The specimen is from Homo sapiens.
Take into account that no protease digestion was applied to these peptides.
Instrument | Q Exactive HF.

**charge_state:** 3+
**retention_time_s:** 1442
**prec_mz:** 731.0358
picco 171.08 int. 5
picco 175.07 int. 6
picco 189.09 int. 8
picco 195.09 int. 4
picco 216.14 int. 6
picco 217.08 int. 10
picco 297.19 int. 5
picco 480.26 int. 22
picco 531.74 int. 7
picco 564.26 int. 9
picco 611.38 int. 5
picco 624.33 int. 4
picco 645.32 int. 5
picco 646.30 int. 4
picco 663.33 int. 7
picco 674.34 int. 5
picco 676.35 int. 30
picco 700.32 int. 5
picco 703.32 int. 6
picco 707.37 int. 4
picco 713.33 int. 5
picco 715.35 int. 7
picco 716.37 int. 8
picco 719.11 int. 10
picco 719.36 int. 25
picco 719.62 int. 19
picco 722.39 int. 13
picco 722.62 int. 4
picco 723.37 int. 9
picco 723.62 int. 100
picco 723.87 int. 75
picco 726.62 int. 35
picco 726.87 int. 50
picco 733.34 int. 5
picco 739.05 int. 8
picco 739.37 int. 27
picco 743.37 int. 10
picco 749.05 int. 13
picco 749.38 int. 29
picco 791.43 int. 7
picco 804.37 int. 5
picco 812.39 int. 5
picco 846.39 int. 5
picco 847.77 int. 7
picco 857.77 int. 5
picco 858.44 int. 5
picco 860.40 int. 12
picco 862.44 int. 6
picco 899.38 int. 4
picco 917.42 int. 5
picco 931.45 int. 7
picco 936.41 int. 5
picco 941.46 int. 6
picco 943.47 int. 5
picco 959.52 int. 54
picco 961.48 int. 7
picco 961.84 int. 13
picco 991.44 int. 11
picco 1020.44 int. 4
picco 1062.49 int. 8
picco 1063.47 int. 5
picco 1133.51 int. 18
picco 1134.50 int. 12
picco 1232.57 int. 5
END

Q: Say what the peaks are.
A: 564.26 is y5, 663.33 is y6 +V, 791.43 is y7 +K, 959.52 is y9 +PA, 480.26 is y9++, 217.08 is b2 +SE, 674.34 is b6, 860.40 is b8 +DA, 991.44 is b9 +M, 531.74 is b10++ +A, 1133.51 is b11 +A, 1232.57 is b12 +V, 645.32 is y6-H2O, 646.30 is y6-NH3, 189.09 is a2, 297.19 is PAK internal

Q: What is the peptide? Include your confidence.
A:
1. SELTKDDAMAAVPAKVSKNSE [0.99]

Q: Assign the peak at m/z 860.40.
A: The signal at m/z 860.40 corresponds to b8, namely the first 8 residues (SELTKDDA), charge 1+.

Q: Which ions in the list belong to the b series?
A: b2, b6, b8, b9, b10, b11 and b12.

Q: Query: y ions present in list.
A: y5, y6, y7 and y9.

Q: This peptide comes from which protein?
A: Protein diaphanous homolog 1 (DIAPH1, O60610), residues 1235 to 1255.